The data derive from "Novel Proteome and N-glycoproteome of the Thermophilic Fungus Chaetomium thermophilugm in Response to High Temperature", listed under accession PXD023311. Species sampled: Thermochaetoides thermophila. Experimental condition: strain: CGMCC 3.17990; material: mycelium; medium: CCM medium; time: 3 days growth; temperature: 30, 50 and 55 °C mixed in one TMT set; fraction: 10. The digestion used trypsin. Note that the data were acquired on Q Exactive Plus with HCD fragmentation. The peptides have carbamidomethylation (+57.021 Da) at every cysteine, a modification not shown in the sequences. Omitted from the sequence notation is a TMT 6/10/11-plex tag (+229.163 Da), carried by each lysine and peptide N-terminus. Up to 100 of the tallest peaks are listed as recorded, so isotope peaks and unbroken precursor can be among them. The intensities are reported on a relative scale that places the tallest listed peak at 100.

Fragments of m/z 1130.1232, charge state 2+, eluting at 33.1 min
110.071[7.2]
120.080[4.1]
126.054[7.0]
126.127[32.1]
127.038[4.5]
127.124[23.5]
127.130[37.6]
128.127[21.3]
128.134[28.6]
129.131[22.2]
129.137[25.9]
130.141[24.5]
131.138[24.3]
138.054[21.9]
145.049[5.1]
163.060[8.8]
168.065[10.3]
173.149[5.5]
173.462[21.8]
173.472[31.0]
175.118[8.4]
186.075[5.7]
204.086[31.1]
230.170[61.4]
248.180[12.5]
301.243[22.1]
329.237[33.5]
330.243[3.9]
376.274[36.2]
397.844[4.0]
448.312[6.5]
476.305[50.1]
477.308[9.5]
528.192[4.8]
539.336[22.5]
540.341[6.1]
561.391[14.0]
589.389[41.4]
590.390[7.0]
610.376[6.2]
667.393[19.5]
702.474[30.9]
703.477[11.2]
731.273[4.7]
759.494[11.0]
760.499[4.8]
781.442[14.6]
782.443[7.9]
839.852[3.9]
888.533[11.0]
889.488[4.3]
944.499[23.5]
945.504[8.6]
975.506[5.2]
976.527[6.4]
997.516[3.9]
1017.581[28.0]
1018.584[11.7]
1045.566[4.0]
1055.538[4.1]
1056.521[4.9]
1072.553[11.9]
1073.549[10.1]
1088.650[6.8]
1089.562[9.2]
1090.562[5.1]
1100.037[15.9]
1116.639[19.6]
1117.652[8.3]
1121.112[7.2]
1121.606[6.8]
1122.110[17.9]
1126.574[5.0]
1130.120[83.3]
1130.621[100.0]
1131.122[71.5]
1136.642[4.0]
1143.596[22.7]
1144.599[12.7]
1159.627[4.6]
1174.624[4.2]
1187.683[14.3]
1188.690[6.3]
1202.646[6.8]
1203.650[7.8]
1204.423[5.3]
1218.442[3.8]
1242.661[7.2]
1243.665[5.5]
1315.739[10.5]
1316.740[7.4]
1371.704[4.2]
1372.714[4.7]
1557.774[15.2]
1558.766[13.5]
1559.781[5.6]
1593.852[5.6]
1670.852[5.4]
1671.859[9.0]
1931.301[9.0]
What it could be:
  VFILGEEVAQYNGAYK | very high, 99%
Elemental formula: C100[13C]8H165N21[15N]2O29
Precursor mass error: -1.5 ppm
Cleavages seen: 15 of 15
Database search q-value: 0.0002
Protein: Pyruvate dehydrogenase E1 component subunit beta, mitochondrial (CTHT_0006350, G0RYE0)
Taxon: Chaetomium thermophilum
Measured neutral mass: 2258.232 Da
Residues whose order the peaks leave open: none
Annotated peaks:
F immonium	120.080
reporter	126.127
reporter	127.124
reporter	127.130
reporter	128.127
reporter	128.134
reporter	129.131
reporter	129.137
reporter	130.141
reporter	131.138
intact tag	230.170
a1	301.243
b1	329.237
b1 13C	330.243
y1	376.274
a2	448.312
b2	476.305
b2 13C	477.308
y2	539.336
y2 13C	540.341
a3	561.391
b3	589.389
b3 13C	590.390
y3	610.376
y4	667.393
b4	702.474
b4 13C	703.477
b5	759.494
b5 13C	760.499
y5	781.442
y5 13C	782.443
b6	888.533
y6	944.499
y6 13C	945.504
b7	1017.581
b7 13C	1018.584
y7-NH3	1055.538
y7	1072.553
y7 13C	1073.549
a8	1088.650
b8	1116.639
b8 13C	1117.652
prec-H2O 2+	1121.112
prec-H2O 2+ 13C	1121.606
y8-NH3	1126.574
prec 2+	1130.120
prec 2+ 13C	1130.621
prec 2+ 13C2	1131.122
y8	1143.596
y8 13C	1144.599
b9	1187.683
b9 13C	1188.690
y9	1242.661
y9 13C	1243.665
b10	1315.739
b10 13C	1316.740
y10	1371.704
y10 13C	1372.714
y12	1557.774
y12 13C	1558.766
y12 13C2	1559.781
y13	1670.852
y13 13C	1671.859